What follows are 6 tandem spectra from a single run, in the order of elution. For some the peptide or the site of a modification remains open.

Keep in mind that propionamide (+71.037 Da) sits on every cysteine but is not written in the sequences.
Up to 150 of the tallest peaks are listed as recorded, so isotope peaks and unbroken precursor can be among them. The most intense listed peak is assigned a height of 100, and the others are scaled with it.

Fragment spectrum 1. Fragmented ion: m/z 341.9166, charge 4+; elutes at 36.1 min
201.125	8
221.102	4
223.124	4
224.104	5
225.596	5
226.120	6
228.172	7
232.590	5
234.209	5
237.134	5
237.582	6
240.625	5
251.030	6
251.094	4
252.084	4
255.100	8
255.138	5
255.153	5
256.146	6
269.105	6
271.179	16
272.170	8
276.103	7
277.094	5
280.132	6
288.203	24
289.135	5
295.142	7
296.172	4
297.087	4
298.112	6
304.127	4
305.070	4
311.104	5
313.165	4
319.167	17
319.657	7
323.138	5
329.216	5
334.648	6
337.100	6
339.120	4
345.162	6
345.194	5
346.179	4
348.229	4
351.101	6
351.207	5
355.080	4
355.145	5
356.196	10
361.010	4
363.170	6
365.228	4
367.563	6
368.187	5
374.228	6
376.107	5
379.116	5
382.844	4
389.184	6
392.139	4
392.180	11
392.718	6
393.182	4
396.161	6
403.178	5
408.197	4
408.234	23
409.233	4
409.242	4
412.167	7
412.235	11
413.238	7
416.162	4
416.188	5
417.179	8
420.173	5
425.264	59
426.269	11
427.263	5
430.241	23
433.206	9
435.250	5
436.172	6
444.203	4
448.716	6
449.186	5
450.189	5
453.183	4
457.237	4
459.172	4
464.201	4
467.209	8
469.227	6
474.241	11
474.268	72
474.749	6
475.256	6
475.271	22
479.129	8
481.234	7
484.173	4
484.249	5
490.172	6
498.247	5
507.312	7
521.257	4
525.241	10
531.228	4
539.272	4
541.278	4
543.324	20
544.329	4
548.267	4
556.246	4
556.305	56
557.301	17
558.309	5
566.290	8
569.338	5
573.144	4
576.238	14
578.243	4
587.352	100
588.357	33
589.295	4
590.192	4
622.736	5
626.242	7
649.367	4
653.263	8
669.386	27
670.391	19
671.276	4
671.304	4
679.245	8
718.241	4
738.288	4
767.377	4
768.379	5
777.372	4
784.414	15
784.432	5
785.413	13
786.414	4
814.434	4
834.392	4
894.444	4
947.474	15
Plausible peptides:
1. CDKYDIMHLR	0.99
Share of listed intensity explained: 25%
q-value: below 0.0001
Organism: Homo sapiens
Peaks accounted for: 425.264 y3; 556.305 y4; 669.386 y5; 288.203 y2; 408.234 y3-NH3; 670.391 y5 iso1; 271.179 y2-NH3; 947.474 y7; 784.414 y6; 785.413 y6 iso1; 392.180 YDI internal; 426.269 y3 iso1; 474.241 y7^2; 679.245 b5-NH3; 392.718 y6^2; 539.272 y4-NH3; 786.414 y6 iso2; 767.377 y6-NH3; 393.182 YDI internal iso1

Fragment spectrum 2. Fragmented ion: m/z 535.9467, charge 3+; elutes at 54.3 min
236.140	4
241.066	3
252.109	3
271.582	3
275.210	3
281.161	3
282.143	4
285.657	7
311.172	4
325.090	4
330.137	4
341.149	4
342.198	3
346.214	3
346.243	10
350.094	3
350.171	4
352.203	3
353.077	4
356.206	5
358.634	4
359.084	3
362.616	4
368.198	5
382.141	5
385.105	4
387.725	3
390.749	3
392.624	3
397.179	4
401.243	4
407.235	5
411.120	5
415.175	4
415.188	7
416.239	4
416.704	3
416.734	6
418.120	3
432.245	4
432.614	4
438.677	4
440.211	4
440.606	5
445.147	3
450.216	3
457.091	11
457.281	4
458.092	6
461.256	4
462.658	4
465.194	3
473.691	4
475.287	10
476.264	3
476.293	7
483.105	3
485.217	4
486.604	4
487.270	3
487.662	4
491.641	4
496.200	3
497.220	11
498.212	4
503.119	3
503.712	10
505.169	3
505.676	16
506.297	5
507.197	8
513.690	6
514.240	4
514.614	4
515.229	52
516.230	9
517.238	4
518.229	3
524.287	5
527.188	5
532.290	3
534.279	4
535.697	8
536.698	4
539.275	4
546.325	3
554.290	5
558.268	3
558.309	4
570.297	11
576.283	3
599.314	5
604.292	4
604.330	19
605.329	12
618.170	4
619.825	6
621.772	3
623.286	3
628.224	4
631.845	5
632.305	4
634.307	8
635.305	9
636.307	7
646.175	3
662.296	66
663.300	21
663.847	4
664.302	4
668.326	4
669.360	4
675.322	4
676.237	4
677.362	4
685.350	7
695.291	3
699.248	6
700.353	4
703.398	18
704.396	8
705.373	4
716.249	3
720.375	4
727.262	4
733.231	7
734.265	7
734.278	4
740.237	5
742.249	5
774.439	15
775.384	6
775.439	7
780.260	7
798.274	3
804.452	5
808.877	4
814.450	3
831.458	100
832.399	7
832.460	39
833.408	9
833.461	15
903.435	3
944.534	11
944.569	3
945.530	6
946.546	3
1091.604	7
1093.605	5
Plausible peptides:
1. QAVS(-18.01)M(+15.99)FLGAVEEAKK	0.90
Share of listed intensity explained: 49%
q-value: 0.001
Organism: Homo sapiens
Peaks accounted for: 831.458 y8; 662.296 b6; 515.229 b5; 832.460 y8 iso1; 663.300 b6 iso1; 604.330 y5; 703.398 y6; 833.461 y8 iso2; 774.439 y7; 605.329 y5 iso1; 944.534 y9; 497.220 b5-H2O; 475.287 y4; 346.243 y3; 516.230 b5 iso1; 704.396 y6 iso1; 775.439 y7 iso1; 1091.604 y10; 832.399 b8; 945.530 y9 iso1; 775.384 b7; 619.825 y11^2; 368.198 b4; 407.235 y8-H2O^2; 457.281 y4-H2O; 664.302 b6 iso2; 416.239 y8^2; 514.614 parent-CH4SO^3; 517.238 b5 iso2; 282.143 b3-NH3; 903.435 b9; 387.725 y7^2; 275.210 y2; 352.203 y6^2; 281.161 b3-H2O

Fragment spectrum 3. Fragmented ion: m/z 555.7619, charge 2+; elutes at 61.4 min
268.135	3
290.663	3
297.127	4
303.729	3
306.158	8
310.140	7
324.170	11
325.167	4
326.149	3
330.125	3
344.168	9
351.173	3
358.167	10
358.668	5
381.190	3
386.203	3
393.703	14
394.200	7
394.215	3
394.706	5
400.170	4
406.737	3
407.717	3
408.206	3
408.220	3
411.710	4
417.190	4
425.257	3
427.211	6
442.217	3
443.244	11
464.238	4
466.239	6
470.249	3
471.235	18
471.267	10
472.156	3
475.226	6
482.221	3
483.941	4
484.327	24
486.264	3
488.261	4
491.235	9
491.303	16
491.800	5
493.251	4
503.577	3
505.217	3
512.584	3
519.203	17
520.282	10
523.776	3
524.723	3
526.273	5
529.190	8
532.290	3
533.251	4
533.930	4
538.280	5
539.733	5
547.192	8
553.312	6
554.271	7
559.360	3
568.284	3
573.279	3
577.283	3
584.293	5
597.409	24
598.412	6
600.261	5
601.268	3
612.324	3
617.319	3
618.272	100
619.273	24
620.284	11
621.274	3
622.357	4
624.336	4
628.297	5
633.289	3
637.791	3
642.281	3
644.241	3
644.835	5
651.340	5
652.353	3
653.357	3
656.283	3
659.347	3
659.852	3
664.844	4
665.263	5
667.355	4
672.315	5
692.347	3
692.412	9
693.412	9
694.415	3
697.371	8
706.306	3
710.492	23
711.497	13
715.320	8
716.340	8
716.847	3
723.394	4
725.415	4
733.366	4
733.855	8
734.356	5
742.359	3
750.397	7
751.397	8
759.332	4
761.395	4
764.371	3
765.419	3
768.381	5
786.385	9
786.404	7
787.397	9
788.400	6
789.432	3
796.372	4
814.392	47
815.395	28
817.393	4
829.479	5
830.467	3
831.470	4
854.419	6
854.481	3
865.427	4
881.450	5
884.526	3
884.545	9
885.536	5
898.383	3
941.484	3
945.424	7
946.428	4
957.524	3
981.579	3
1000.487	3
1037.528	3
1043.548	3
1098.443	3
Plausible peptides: no reliable match

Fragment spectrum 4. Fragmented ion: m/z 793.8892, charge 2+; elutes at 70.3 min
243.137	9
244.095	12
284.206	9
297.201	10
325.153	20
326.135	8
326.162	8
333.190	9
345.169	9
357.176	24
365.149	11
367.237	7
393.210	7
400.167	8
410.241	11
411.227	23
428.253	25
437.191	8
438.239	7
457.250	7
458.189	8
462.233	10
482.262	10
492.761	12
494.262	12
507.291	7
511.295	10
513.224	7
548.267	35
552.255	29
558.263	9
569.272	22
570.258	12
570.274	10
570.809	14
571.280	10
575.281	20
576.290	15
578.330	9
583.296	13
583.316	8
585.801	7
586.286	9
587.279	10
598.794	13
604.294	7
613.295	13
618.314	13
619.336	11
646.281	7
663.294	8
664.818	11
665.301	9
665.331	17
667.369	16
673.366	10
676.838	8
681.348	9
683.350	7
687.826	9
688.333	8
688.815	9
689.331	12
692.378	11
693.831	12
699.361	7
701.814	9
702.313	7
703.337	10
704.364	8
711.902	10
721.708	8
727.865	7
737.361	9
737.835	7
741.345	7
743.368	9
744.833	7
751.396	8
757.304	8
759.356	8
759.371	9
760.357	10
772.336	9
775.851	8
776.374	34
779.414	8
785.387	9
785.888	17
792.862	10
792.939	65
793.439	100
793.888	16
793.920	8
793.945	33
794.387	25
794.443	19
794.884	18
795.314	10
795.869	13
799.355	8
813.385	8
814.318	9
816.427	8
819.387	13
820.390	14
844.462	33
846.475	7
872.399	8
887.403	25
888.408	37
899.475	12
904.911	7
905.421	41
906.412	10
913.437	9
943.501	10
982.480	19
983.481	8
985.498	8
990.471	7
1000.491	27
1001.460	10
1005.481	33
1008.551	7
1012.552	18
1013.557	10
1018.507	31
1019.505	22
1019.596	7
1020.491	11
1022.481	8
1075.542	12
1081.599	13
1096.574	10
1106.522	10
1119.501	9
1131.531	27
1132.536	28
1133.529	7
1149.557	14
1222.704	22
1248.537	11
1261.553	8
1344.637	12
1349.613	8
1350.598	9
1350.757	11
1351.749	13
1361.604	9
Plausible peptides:
1. LD(-18.01)NLMLELDGTENK	0.80
Peaks accounted for: 905.421 y8; 888.408 y8-NH3; 548.267 y5; 776.374 y7; 1018.507 y9; 552.255 b5-NH3; 1132.536 y10-NH3; 1131.531 y10-H2O; 1000.491 y9-H2O; 887.403 y8-H2O; 794.387 parent^2 iso1; 1019.505 y9 iso1; 569.272 b5; 575.281 y10^2; 325.153 b3; 794.884 parent^2 iso2; 785.888 parent-NH3^2 iso1; 665.331 b6-NH3; 793.888 parent^2; 1149.557 y10; 410.241 a4; 570.274 b5 iso1; 1001.460 y9-NH3; 785.387 parent-NH3^2; 737.361 y13^2; 1022.481 b9-NH3; 663.294 y6; 759.356 y7-NH3; 438.239 b4; 646.281 y6-NH3

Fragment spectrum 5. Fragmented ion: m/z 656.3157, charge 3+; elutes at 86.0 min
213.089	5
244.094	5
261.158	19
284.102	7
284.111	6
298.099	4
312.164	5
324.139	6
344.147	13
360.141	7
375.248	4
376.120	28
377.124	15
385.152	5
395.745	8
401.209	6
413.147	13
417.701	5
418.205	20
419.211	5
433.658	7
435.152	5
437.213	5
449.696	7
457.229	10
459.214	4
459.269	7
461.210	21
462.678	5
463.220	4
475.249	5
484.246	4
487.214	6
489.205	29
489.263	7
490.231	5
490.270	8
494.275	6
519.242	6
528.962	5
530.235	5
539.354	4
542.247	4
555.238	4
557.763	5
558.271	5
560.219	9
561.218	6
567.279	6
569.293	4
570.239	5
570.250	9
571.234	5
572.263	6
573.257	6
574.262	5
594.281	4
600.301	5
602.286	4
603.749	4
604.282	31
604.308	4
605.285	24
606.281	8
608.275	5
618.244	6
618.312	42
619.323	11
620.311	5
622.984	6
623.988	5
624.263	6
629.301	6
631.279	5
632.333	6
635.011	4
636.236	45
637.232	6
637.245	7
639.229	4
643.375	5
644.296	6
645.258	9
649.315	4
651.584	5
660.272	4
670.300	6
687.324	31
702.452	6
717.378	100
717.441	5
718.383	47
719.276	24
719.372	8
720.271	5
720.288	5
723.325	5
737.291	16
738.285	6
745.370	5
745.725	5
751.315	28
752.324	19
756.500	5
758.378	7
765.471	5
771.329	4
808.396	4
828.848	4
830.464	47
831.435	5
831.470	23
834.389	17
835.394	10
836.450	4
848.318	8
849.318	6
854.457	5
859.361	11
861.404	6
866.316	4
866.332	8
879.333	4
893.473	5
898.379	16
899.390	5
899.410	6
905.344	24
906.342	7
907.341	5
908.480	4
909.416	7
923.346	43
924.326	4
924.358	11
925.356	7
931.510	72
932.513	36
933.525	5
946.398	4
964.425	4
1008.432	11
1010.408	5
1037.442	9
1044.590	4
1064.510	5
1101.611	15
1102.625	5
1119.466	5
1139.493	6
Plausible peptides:
1. (+27.99)-MTDIM(+15.99)TEGITIVEDINK	0.75
2. MT(+27.99)DIM(+15.99)TEGITIVEDINK	0.05
Localization is not certain.
Peaks accounted for for the leading candidate: 717.378 y6; 931.510 y8; 718.383 y6 iso1; 830.464 y7; 636.236 b5; 923.346 b8; 618.312 y5; 932.513 y8 iso1; 489.205 b4; 376.120 b3; 905.344 b8-H2O; 719.276 b6-H2O; 831.470 y7 iso1; 461.210 a4; 261.158 y2; 737.291 b6; 377.124 b3 iso1; 1101.611 y10; 344.147 VED internal; 924.358 b8 iso1; 457.229 IVED internal; 848.318 b7-H2O; 866.332 b7; 906.342 b8-H2O iso1; 637.245 b5 iso1; 489.263 y4; 925.356 b8 iso2; 849.318 b7-H2O iso1; 1119.466 b10-H2O; 435.152 M(+15.99)TEG internal; 600.301 y5-H2O; 907.341 b8-H2O iso2; 1044.590 y9

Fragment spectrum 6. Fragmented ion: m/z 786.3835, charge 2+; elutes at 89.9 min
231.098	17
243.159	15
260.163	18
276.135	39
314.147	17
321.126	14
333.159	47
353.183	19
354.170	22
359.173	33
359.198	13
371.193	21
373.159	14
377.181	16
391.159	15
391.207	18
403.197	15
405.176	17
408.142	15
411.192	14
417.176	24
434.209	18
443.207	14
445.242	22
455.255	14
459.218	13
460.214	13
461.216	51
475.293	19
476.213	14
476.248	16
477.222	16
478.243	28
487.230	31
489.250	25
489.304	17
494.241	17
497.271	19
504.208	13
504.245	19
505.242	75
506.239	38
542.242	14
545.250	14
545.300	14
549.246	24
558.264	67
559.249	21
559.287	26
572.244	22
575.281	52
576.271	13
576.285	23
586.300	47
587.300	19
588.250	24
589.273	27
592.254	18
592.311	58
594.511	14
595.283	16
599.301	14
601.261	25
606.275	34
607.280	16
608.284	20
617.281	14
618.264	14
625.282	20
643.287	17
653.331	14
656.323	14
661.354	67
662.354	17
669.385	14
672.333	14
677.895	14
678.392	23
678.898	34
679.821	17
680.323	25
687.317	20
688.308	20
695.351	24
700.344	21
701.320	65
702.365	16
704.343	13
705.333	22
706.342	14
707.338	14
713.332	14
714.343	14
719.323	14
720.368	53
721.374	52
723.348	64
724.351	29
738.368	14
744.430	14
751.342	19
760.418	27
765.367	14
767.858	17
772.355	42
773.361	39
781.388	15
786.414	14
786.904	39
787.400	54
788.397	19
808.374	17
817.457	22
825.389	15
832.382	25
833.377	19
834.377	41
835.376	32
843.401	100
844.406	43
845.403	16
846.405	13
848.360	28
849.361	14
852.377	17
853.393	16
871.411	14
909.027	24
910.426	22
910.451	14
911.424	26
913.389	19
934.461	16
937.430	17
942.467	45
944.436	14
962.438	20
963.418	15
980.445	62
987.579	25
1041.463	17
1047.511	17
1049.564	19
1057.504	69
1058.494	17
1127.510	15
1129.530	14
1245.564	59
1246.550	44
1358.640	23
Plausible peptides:
1. AGTFQAFEQFGQQL	0.99
Share of listed intensity explained: 28%
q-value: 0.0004
Organism: Homo sapiens
Peaks accounted for: 505.242 b5; 558.264 b6-H2O; 723.348 b7; 980.445 b9; 592.311 y5; 720.368 y6; 575.281 y5-NH3; 461.216 QFGQ internal; 333.159 QFG internal; 834.377 b8-H2O; 359.173 b4-H2O; 835.376 b8-H2O iso1; 487.230 b5-H2O; 724.351 b7 iso1; 832.382 y7-NH3; 695.351 a7; 576.285 y5-NH3 iso1; 445.242 y4; 705.333 b7-H2O; 371.193 y3-NH3; 559.249 b6-NH3; 962.438 b9-H2O; 260.163 y2; 852.377 b8; 494.241 FQAF internal; 314.147 GQQ internal; 405.176 FEQ internal; 377.181 b4; 1127.510 b10; 963.418 b9-NH3; 476.213 QAFE internal; 706.342 b7-H2O iso1; 576.271 b6

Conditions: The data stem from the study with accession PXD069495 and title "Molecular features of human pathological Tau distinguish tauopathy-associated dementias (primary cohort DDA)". Biological source: Homo sapiens. Sample conditions: material: cerebral cortex; clinical group: chronic traumatic encephalopathy; extract: sarkosyl-insoluble fraction. Enzyme used for proteolysis: trypsin. Note that the instrument was timsTOF Pro.